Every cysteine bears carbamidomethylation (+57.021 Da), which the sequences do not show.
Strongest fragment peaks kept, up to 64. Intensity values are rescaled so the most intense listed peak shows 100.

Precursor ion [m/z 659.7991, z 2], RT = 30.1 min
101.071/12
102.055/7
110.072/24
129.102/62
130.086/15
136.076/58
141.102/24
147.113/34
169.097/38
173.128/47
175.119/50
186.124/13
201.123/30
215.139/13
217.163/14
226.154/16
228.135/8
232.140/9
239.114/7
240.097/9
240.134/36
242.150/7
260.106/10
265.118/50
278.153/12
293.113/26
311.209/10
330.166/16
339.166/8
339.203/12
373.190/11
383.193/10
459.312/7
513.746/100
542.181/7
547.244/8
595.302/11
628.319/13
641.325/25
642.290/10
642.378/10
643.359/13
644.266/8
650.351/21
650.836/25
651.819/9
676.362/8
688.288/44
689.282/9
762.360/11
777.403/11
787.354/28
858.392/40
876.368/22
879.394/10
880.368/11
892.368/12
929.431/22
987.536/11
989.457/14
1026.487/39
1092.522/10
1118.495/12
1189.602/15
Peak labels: y1 +K 147.11 | y6 688.29 | y7 +V 787.35 | y8 +A 858.39 | y9 +A 929.43 | y10 +P 1026.49 | y10++ 513.75 | b2 +YE 293.11 | y1-H2O 129.10 | y1-NH3 130.09 | a2 265.12 | internal PAA 240.13 | internal AAV 242.15 | internal PAAV 339.20 | E immonium 102.06 | H immonium 110.07 | Y immonium 136.08
Best match: YEPAAVSEH[+15.9949]GDK
ID confidence: 70%
Alternatives: none of these (prob. 30%)

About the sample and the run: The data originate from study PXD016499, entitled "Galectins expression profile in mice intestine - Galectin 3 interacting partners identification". Organism of origin: Mus musculus. Sample conditions: strain: C57BL/6; material: jejunum enterocytes. The sample was digested using trypsin. Ions fragmented via HCD.